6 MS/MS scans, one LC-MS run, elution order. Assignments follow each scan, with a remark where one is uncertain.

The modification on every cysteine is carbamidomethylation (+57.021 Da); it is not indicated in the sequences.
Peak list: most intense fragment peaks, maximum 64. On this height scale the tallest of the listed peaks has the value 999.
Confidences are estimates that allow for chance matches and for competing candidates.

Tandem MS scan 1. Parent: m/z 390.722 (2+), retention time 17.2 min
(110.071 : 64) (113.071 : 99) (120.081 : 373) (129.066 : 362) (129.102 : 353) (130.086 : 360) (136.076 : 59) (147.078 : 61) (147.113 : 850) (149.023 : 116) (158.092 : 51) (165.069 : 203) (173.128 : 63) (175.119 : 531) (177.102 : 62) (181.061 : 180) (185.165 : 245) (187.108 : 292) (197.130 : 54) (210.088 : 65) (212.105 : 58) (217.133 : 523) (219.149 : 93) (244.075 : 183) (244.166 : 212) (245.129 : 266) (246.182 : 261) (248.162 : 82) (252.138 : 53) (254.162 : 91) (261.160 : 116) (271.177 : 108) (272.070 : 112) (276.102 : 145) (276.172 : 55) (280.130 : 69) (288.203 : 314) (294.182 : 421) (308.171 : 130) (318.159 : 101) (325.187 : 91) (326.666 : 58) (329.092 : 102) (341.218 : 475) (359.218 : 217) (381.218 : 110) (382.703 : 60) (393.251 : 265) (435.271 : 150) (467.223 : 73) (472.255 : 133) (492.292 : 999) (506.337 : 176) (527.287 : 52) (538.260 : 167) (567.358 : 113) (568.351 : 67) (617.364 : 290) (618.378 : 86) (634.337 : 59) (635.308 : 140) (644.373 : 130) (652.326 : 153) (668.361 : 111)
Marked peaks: {"147.113": "y1", "294.182": "y2", "393.251": "y3", "506.337": "y4", "129.102": "y1-H2O", "130.086": "y1-NH3", "276.172": "y2-H2O", "381.218": "prec-H2O++", "120.081": "immonium F"}
Proposed sequence: DASLVFK at M+1
Match confidence: 0.75
Observed mass: 779.429 Da (M+1 peak)

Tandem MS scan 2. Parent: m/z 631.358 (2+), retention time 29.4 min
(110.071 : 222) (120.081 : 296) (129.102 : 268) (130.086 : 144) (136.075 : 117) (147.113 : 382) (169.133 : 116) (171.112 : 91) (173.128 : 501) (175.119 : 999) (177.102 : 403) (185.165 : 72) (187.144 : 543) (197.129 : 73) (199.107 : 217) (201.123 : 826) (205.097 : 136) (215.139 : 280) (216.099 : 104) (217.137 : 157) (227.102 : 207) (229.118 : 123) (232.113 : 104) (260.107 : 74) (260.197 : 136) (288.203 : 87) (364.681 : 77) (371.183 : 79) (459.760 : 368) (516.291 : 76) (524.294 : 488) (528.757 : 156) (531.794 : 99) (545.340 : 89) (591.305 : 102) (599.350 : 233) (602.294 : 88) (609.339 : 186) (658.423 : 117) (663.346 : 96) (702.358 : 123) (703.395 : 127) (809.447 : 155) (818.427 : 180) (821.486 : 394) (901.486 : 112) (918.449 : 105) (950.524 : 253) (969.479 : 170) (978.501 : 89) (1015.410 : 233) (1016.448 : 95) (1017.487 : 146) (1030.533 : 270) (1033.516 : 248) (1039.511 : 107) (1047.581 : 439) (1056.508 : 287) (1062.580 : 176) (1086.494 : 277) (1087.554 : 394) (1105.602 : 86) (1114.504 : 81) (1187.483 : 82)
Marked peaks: {"175.119": "y1", "545.340": "y4", "658.423": "y5", "821.486": "y6", "950.524": "y7", "1047.581": "y8", "524.294": "y8++", "215.139": "b2", "197.129": "b2-H2O", "187.144": "a2", "136.075": "immonium Y"}
Proposed sequence: LTPEYLELKR
Match confidence: 0.95
Explained intensity: 28%
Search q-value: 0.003
Observed mass: 1260.701 Da

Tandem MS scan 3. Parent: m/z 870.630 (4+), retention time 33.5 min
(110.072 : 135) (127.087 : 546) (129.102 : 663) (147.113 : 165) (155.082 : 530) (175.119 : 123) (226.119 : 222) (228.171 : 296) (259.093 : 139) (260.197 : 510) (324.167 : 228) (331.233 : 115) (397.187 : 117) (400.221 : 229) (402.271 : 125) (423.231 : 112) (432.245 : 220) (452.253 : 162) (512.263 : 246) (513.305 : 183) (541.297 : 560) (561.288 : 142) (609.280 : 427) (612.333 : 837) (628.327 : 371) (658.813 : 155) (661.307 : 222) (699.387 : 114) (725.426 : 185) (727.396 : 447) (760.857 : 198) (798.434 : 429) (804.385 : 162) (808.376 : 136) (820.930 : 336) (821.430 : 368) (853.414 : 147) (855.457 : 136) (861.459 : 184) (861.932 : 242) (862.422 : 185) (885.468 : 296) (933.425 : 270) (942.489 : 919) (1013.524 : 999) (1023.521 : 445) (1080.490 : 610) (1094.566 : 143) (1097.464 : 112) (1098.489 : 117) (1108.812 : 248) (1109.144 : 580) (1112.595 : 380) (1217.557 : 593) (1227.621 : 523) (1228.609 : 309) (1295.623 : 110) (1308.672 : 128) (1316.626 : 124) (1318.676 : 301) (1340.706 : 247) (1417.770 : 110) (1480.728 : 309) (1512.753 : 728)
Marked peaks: nothing assigned
Proposed sequence: not identified
Observed mass: 3478.491 Da
Seems to contain ions of: GYGFVHFETQEAAER (2+), giving y1 175.119, b6 661.307, y7 804.385, b7 808.376, y8 933.425, y9 1080.490, y10 1217.557, y11 1316.626

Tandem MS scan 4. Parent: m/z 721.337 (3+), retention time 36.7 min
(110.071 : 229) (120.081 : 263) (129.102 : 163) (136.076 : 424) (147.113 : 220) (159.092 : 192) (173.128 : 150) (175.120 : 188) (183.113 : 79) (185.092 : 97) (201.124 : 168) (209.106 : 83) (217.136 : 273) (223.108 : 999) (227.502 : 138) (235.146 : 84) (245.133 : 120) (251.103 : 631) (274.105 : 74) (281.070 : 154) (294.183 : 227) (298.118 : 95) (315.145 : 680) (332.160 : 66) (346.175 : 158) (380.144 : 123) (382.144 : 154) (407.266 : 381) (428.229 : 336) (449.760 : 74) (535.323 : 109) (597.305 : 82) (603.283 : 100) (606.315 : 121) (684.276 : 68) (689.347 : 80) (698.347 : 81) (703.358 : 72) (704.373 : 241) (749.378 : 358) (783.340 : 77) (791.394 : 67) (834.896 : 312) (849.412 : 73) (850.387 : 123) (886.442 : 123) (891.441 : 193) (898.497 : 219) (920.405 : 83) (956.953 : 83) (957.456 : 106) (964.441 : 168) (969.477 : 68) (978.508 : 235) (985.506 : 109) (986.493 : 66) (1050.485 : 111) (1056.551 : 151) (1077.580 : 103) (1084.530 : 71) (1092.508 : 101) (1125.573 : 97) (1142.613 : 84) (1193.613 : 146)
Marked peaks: nothing assigned
Proposed sequence: no confident match
Observed mass: 2160.989 Da

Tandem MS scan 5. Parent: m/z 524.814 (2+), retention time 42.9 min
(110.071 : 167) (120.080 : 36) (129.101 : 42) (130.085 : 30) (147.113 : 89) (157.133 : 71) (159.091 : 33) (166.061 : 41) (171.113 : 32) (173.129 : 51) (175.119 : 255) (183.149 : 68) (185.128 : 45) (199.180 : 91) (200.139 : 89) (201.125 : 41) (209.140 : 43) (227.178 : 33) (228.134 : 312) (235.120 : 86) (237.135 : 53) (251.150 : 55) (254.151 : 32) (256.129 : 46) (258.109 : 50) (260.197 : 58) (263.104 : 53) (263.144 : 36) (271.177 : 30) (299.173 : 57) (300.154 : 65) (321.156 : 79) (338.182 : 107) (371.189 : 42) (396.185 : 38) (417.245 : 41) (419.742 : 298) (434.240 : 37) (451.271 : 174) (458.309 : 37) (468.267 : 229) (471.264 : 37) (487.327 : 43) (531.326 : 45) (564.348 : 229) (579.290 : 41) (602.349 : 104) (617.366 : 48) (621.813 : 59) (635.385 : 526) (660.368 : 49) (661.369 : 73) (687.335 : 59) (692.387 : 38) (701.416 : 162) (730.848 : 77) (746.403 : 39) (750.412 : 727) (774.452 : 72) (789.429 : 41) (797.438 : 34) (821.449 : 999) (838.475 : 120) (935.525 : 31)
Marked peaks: {"147.113": "y1", "260.197": "y2", "660.368": "y6", "661.369": "b6", "789.429": "b7", "129.101": "y1-H2O", "130.085": "y1-NH3", "120.080": "immonium F"}
Proposed sequence: KFISANQLK
Match confidence: 0.50
Observed mass: 1047.613 Da
Probable co-eluting peptide: GGIADALLYR (2+), giving y1 175.119, b3 228.134, b4 299.173, y2 338.182, y4 564.348, y5 635.385, y6 750.412, y7 821.449

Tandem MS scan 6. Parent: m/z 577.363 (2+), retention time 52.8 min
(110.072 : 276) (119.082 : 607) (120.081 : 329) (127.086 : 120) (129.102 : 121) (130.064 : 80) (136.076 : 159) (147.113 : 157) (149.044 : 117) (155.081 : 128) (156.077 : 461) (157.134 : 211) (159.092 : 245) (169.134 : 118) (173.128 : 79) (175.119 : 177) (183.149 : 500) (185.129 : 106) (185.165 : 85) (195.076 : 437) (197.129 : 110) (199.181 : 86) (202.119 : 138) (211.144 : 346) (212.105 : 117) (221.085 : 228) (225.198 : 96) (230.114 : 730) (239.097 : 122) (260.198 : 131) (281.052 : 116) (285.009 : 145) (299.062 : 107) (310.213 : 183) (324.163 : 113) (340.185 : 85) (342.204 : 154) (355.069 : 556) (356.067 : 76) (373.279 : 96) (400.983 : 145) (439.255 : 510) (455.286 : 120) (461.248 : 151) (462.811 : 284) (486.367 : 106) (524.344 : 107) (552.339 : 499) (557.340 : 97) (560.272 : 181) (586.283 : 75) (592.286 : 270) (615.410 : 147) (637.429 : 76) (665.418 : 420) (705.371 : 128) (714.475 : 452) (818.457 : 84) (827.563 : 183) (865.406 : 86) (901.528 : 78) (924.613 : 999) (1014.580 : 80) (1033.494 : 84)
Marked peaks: {"147.113": "y1", "260.198": "y2", "373.279": "y3", "486.367": "y4", "615.410": "y5", "714.475": "y6", "827.563": "y7", "924.613": "y8", "462.811": "y8++", "230.114": "b2", "129.102": "y1-H2O", "212.105": "b2-H2O", "202.119": "a2", "310.213": "internal PIV", "342.204": "internal IVE", "439.255": "internal PIVE", "455.286": "internal IVEI", "552.339": "internal PIVEI"}
Proposed sequence: TQPIVEILLK
Match confidence: 0.95
Also possible: TQPILDILLK (0.05)
Explained intensity: 38%
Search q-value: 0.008
Observed mass: 1152.711 Da

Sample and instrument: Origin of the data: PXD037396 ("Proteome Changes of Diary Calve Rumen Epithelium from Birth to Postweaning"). This one is from Bos taurus. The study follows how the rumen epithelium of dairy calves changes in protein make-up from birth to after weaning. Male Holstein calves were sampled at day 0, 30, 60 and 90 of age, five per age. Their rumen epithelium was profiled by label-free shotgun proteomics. Experimental condition: strain: Holstein; material: rumen epithelium. Protease: trypsin. Instrument: Q Exactive HF (fragmentation by HCD).